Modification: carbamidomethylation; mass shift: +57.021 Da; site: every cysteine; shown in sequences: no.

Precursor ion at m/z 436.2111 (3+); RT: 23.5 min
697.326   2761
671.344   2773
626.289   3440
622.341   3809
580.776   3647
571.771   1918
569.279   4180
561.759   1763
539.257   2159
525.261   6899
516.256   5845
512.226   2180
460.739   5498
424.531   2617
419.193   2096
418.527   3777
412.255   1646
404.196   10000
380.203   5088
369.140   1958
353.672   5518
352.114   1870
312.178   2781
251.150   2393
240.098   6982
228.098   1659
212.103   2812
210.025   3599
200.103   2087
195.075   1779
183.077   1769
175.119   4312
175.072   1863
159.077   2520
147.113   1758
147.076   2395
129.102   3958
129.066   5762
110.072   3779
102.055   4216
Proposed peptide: Q[Deamidated]QELTHQEHR
Confidence: 60%
Next best: QQ[Deamidated]ELTHQEHR (40%)
The peaks do not settle the modification site.
Protein match: Vinculin (VCL, P18206) | Organism: Homo sapiens | Neutral mass: 1305.611 Da
Fragment matches (best match): 102.055 is a1; 110.072 is immonium H; 175.119 is y1; 240.098 is b2-H2O; 312.178 is y2; 353.672 is y5²⁺; 369.140 is b3-H2O; 404.196 is y6²⁺; 460.739 is y7²⁺; 516.256 is y8-H2O²⁺; 525.261 is y8²⁺; 569.279 is y4; 580.776 is y9-NH3²⁺

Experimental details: The biological material was derived from Homo sapiens. Conditions of this sample: material: glioblastoma cell line cells. Which fragmentation method? HCD.